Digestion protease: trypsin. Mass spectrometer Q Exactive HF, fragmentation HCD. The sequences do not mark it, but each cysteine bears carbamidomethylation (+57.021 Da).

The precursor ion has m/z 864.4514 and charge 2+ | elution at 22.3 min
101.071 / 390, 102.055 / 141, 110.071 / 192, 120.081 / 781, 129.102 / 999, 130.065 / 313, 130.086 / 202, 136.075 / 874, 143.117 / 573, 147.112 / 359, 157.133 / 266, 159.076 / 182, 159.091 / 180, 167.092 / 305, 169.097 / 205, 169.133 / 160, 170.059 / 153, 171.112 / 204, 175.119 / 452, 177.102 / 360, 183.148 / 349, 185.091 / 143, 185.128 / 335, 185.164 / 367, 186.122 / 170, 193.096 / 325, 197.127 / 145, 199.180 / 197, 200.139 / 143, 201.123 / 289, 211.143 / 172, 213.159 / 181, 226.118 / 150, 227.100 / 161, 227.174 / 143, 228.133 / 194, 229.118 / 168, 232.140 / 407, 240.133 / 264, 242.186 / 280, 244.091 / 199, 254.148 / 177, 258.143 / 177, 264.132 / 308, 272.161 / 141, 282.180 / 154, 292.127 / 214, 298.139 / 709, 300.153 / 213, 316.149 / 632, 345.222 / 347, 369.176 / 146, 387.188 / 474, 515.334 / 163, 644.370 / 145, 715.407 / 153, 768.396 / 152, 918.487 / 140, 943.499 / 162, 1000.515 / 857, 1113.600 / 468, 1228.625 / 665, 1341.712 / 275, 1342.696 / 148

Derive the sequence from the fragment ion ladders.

Precursor (2+) at m/z 864.4514: neutral mass 1726.888 Da.

Take water plus a proton (19.018) as the start and read the y series from the C-terminus:
y1 175.119: +156.101 = R
y2 232.140: +57.021 = G
y3 345.222: +113.082 = L/I
y5 515.334: +170.112 = possibly A + V, or G + L/I (order not shown)
y6 644.370: +129.036 = E
y7 715.407: +71.037 = A
y9 943.499: +228.092 = possibly D + L/I, or E + V, or M + P, or N + N (order not shown)
y10 1000.515: +57.016 = G
y11 1113.600: +113.085 = L/I
y12 1228.625: +115.025 = D
y13 1341.712: +113.087 = L/I
From the last y ion up to MH+: 386.18 = an unresolved gap

b ions: N-terminus first, starting mass one proton (1.007):
b? 316.149: +315.142 = possibly E + W (order not shown)
b? 387.188: +71.039 = A

Reading, N- to C-terminus: [315.142 Da]ALDLG[228.092 Da]AE[170.112 Da]LGR (unresolved stretches are given as masses). L stands for leucine or isoleucine, which have the same mass.

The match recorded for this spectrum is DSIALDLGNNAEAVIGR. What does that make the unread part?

Gap 315.142 -> DSI (315.143)
Gap 228.092 -> NN (228.086)
Gap 170.112 -> AV (170.106)
Peptide mass: 1726.885 Da (calculated).

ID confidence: firm, 98%
Explained peaks:
y10	1000.515
b3-H2O	298.139
y12	1228.625
b3	316.149
b4	387.188
y11	1113.600
y1	175.119
y2	232.140
y3	345.222
y13	1341.712
internal ALD	300.153
internal SIA-H2O	254.148
y5	515.334
y9	943.499
y7	715.407
b4-H2O	369.176
y6	644.370
imm. E	102.055
internal SIA	272.161